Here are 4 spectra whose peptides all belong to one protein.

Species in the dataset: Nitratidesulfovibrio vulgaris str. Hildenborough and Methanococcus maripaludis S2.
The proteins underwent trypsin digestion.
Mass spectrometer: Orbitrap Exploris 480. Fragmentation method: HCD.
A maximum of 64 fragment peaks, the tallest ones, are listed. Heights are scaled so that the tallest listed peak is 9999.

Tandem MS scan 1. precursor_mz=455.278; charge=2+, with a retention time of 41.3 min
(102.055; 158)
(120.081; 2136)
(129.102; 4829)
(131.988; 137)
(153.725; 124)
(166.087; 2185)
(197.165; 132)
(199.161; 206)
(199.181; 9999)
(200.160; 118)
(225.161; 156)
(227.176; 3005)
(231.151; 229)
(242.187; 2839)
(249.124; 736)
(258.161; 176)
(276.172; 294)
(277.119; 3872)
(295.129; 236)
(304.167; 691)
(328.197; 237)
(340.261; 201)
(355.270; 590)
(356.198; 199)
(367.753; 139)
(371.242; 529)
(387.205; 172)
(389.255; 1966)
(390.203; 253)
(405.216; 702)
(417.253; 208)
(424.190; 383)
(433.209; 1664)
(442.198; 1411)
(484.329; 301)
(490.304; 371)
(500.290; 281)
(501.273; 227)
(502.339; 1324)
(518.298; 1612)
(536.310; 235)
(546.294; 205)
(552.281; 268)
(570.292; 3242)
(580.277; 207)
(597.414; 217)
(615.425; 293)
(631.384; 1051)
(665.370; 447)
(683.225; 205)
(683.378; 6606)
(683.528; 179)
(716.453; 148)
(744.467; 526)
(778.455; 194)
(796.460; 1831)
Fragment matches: 199.181 a2; 683.378 y5; 277.119 y2-H2O; 570.292 y4; 227.176 b2; 242.187 internal LK; 166.087 y1; 120.081 F immonium; 389.255 internal LKF; 796.460 y6; 518.298 internal LKFE; 442.198 y3; 502.339 internal LLKF; 405.216 internal KFE; 355.270 internal LLK; 744.467 b6; 665.370 y5-H2O; 424.190 y3-H2O; 276.172 internal KF; 615.425 b5; 552.281 y4-H2O; 295.129 y2; 597.414 b5-H2O; 340.261 b3; 778.455 y6-H2O; 387.205 internal KFE-H2O; 102.055 E immonium
Sequence: LLLKFEF
ID confidence: 0.99

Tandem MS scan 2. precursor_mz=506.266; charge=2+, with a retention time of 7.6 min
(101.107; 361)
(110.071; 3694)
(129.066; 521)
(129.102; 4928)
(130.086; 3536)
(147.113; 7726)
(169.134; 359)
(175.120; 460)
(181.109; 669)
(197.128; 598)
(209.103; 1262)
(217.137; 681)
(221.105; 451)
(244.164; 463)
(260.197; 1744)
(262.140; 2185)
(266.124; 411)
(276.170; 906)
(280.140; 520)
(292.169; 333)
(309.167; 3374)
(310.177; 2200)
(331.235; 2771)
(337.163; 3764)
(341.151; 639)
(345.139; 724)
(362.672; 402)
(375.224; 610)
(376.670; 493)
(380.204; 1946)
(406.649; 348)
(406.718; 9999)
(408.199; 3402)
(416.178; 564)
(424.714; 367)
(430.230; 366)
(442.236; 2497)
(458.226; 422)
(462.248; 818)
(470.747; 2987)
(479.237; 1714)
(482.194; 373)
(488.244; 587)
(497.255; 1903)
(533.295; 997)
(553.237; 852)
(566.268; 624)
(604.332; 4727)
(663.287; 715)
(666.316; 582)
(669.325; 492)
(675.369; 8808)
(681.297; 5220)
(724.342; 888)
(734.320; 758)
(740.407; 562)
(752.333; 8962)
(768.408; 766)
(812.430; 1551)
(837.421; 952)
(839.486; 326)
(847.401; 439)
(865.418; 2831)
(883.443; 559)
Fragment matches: 406.718 y8^2+; 752.333 b9; 675.369 y7; 147.113 y1; 681.297 b8; 129.102 y1-H2O; 604.332 y6; 337.163 b4; 110.071 H immonium; 130.086 y1-NH3; 408.199 b5; 309.167 a4; 470.747 y10^2+; 865.418 b10; 331.235 y3; 442.236 y9^2+; 380.204 a5; 497.255 p-H2O^2+; 260.197 y2; 479.237 b6; 812.430 y8; 209.103 internal AH; 533.295 y5; 837.421 a10; 724.342 a9; 734.320 b9-H2O; 345.139 internal AASD; 663.287 b8-H2O; 181.109 internal AH-CO; 341.151 b8^2+; 566.268 b7; 129.066 b2; 280.140 internal AHA; 376.670 b9^2+; 847.401 b10-H2O; 266.124 internal GAH; 101.107 K immonium
Sequence: AGAHAASDALK
ID confidence: 0.99

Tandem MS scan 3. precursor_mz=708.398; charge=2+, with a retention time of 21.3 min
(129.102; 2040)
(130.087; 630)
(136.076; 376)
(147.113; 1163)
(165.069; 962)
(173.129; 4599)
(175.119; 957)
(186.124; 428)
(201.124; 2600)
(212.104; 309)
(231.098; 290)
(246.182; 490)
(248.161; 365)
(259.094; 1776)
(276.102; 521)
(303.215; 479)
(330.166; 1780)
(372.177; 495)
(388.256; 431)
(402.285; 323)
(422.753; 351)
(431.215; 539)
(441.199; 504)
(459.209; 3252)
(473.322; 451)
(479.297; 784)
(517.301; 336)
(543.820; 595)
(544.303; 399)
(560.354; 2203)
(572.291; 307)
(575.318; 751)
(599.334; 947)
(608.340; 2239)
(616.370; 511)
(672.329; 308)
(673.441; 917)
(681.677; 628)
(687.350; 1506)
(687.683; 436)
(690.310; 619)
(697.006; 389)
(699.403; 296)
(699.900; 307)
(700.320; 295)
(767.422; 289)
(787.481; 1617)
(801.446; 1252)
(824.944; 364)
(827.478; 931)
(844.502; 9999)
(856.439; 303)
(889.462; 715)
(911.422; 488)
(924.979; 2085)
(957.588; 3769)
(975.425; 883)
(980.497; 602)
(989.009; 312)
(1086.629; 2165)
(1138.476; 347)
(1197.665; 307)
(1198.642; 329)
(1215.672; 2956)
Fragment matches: 844.502 y8; 173.129 a2; 957.588 y9; 459.209 b4; 1215.672 y11; 201.124 b2; 608.340 y11^2+; 560.354 y5; 1086.629 y10; 330.166 b3; 259.094 internal EE; 787.481 y7; 175.119 y1; 599.334 y11-H2O^2+; 827.478 y8-NH3; 673.441 y6; 479.297 y9^2+; 543.820 y10^2+; 431.215 a4; 441.199 b4-H2O; 372.177 internal IEE; 303.215 y2; 473.322 y4; 544.303 a5; 422.753 y8^2+; 1198.642 y11-NH3; 402.285 y3; 1197.665 y11-H2O; 572.291 b5; 856.439 b8; 231.098 internal EE-CO
Sequence: SIEEIGNISAVKR
ID confidence: 0.99
Looks chimeric with: M(ox)QAEDRIDYGKNAVEAAVK [z=3] - 147.113 y1; 246.182 y2; 276.102 b2; 388.256 y4; 517.301 y5; 616.370 y6; 801.446 y8; 975.425 b8

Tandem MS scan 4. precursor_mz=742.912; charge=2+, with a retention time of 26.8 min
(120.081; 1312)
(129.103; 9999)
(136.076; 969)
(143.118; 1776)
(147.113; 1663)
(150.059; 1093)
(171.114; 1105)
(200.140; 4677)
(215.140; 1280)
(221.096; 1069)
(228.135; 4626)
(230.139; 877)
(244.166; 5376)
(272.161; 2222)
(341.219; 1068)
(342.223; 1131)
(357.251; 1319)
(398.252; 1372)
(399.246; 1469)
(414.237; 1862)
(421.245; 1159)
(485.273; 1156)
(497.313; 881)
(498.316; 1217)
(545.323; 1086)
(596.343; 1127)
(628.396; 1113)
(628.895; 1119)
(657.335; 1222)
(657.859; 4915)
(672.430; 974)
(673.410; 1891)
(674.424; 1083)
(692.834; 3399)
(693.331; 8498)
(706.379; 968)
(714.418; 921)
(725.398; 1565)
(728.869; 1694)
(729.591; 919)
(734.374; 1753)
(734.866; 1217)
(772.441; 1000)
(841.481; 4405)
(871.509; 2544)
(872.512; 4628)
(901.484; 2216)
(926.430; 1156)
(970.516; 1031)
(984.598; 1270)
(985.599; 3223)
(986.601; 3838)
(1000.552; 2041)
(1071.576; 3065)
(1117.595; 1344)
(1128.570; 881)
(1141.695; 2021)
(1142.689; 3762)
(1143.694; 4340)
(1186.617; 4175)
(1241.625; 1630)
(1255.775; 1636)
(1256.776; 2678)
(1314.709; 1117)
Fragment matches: 129.103 y1-H2O; 244.166 y2; 657.859 y12^2+; 1186.617 y11; 901.484 y8; 1000.552 y9; 414.237 b4; 143.118 a2; 147.113 y1; 357.251 y3; 485.273 b5; 1314.709 y12; 171.114 b2; 772.441 y7; 1128.570 b11
Sequence: AVKDAVENLGMLPK
ID confidence: 0.99

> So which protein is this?
FIST N domain protein (MMP1305, Q6LXP4, Methanococcus maripaludis).

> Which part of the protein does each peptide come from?
AGAHAASDALK (19-29), AVKDAVENLGMLPK (118-131), SIEEIGNISAVKR (224-236), LLLKFEF (461-467).

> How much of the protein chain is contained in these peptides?
A total of 45 of 467 residues (10%).